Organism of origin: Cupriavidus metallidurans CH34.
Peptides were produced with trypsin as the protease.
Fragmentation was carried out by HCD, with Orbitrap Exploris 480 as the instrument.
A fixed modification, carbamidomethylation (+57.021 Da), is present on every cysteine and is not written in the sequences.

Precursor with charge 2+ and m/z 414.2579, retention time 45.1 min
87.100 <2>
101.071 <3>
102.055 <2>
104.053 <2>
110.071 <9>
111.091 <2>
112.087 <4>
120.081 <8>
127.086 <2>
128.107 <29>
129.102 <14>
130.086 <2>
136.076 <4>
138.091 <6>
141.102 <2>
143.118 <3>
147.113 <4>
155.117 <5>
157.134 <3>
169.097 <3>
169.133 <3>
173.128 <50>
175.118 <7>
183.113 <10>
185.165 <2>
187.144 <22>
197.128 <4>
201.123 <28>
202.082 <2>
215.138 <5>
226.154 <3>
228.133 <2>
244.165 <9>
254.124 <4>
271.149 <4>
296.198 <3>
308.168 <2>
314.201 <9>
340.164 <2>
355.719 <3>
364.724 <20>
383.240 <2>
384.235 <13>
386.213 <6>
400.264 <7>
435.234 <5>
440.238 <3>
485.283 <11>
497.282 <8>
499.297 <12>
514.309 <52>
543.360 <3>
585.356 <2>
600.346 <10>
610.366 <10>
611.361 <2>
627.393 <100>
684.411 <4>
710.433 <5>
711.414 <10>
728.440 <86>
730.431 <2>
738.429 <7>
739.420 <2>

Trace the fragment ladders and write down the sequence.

The neutral mass calculated from the precursor m/z 414.2579 and charge 2+ is 826.501 Da.

y series, reading in from the C-terminus, initial value water plus a proton (19.018):
y1 147.113: +128.095 = K
y2 244.165: +97.052 = P
y3 400.264: +156.099 = R
y4 514.309: +114.045 = N
y5 627.393: +113.084 = L/I
y6 728.440: +101.047 = T
From the last y ion up to MH+: 99.07 = V

Sequence matched: VTLNRPK (theoretical mass 826.502 Da). The steps do not tell L from I, so the letters chosen there are not shown by the ladders.

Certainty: confident
Fragment assignments:
* 112.087 = imm(R-NH3)
* 129.102 = y1-H2O
* 130.086 = y1-NH3
* 147.113 = y1
* 173.128 = a2
* 183.113 = b2-H2O
* 187.144 = int. TL-CO
* 197.128 = int. TL-H2O
* 201.123 = b2
* 215.138 = int. TL
* 226.154 = y2-H2O
* 228.133 = int. LN
* 244.165 = y2
* 271.149 = int. NR
* 296.198 = b3-H2O
* 314.201 = y5 2+
* 355.719 = y6-H2O 2+
* 364.724 = y6 2+
* 383.240 = y3-NH3
* 384.235 = int. LNR
* 400.264 = y3
* 485.283 = int. TLNR
* 497.282 = y4-NH3
* 514.309 = y4
* 610.366 = y5-NH3
* 627.393 = y5
* 710.433 = y6-H2O
* 711.414 = y6-NH3
* 728.440 = y6